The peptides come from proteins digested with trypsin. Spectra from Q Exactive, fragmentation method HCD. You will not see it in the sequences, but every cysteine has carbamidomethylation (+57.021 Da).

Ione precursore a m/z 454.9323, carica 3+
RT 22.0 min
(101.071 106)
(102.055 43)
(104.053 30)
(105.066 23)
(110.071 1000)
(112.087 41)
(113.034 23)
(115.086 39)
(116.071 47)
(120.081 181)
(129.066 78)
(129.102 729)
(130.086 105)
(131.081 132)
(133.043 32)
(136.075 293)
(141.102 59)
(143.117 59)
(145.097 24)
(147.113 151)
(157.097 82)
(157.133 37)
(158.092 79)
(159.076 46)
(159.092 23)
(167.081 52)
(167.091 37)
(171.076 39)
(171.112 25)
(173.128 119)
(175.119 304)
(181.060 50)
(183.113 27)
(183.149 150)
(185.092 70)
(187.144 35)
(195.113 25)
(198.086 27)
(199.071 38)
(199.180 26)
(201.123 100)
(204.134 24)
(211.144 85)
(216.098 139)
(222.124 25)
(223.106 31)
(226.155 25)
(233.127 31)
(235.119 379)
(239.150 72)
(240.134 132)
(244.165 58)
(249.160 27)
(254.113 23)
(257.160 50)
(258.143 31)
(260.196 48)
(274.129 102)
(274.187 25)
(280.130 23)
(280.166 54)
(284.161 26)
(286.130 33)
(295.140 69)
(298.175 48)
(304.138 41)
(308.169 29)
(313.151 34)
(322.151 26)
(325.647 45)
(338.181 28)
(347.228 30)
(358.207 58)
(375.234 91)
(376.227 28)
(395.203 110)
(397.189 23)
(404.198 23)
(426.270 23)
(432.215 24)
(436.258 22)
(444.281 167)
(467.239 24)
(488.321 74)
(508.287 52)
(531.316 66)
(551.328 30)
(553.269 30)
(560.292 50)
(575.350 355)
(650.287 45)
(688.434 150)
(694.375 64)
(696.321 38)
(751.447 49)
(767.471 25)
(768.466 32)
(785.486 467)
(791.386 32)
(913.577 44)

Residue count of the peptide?
It contains 12 residues.

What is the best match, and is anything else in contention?
HPSQKPLSITVR
Probability: 99%

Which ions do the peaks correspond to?
101.071 (imm. Q); 110.071 (imm. H); 112.087 (imm. R-NH3); 158.092 (y(1)-NH3); 175.119 (y(1)); 235.119 (b(2)); 257.160 (y(2)-NH3); 274.187 (y(2)); 280.166 (internal PLS-H2O); 295.140 (internal PSQ-H2O); 298.175 (internal PLS); 304.138 (b(3)-H2O); 313.151 (internal PSQ); 322.151 (b(3)); 338.181 (b(6)++); 358.207 (y(3)-NH3); 375.234 (y(3)); 426.270 (internal KPLS); 488.321 (y(4)); 560.292 (b(5)-H2O); 575.350 (y(5)); 688.434 (y(6)); 767.471 (y(7)-H2O); 768.466 (y(7)-NH3); 785.486 (y(7)); 913.577 (y(8))